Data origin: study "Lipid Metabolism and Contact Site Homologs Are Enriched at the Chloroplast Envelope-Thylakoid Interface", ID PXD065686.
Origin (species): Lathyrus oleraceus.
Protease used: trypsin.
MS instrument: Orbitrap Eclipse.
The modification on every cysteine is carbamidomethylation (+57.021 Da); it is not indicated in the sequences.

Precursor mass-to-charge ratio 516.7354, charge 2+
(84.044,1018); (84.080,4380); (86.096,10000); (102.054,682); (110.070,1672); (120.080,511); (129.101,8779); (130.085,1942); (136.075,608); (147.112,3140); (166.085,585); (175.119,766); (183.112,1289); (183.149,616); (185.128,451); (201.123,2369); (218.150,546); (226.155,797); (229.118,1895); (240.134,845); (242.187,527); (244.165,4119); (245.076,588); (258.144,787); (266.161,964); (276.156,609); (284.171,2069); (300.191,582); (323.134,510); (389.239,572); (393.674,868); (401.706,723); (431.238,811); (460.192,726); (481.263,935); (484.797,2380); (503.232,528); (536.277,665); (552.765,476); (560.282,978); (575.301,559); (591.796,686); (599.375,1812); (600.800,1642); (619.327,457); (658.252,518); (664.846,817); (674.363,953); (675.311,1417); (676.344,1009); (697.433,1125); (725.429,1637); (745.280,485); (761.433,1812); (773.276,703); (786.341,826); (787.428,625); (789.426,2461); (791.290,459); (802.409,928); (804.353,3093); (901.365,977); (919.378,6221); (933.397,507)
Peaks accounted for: 147.112 y1 +K | 284.171 y2 +H | 431.238 y3 +F | 560.282 y4 +E | 675.311 y5 +D | 804.353 y6 +E | 919.378 y7 +D | 460.192 y7^2+ | 229.118 b2 +ID | 129.101 y1-H2O | 130.085 y1-NH3 | 266.161 y2-H2O | 786.341 y6-H2O | 393.674 y6-H2O^2+ | 901.365 y7-H2O | 201.123 a2 | 245.076 internal DE | 84.044 immonium E-H2O | 84.080 immonium K-NH3 | 86.096 immonium L/I | 102.054 immonium E | 110.070 immonium H | 120.080 immonium F
Assignment: IDEDEFHK (99%)
Modifications: none; Molecular formula: C45H65N11O17; Calculated monoisotopic mass: 1031.4560 Da; Precursor error: +0.2 ppm; Share of listed intensity explained: 59%; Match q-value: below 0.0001; From protein: Plastid transcriptionally active 6 (KIW84_052575, A0A9D5AFF5); Position in protein: 122-129; Organism: Pisum sativum; Observed mass: 1031.456 Da